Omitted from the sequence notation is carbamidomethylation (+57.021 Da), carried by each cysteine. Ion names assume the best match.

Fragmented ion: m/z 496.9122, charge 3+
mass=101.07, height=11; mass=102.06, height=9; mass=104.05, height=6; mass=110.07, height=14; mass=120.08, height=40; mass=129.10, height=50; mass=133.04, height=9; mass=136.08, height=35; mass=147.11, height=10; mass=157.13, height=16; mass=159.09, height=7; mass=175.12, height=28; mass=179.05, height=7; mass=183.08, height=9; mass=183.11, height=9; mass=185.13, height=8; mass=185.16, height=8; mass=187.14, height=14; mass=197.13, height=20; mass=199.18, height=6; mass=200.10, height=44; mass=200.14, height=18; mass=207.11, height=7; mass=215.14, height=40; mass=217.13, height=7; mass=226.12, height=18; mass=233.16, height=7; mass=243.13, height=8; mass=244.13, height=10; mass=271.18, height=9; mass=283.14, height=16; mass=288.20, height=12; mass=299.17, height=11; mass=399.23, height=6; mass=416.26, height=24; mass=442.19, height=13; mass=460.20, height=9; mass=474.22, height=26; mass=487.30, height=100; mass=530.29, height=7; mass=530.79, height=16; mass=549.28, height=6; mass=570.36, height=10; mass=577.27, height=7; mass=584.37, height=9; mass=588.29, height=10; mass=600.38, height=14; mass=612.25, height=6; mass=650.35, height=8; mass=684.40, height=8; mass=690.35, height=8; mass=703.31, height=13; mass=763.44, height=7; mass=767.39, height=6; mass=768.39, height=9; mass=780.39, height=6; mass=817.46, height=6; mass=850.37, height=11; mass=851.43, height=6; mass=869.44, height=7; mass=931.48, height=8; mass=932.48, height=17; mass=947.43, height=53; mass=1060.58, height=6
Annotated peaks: 175.12 y1, 588.29 y4, 703.31 y5, 850.37 y6, 947.43 y7, 474.22 y7++, 244.13 b3, 226.12 b3-H2O, 299.17 int(VAQ), 101.07 Q immonium, 102.06 E immonium, 110.07 H immonium, 120.08 F immonium
Best match: GSVAQVPFDEFHR (99%)
Modified residues: none; Molecular formula: C67H97N19O20; Theoretical neutral mass: 1487.7157 Da; Precursor error: -0.6 ppm; Bond coverage: 6 of 12; Source protein: Major vault protein (LOC116291279, A0A6P8HEW9); Residues: 586-598

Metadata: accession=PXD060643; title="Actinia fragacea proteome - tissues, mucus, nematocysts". Species: Actinia fragacea. Recorded for this sample: material: nematocysts; extract: SDT buffer protein extract, trypsin digest. The peptides result from digestion with trypsin. The mass spectrometer used for acquisition was Q Exactive HF.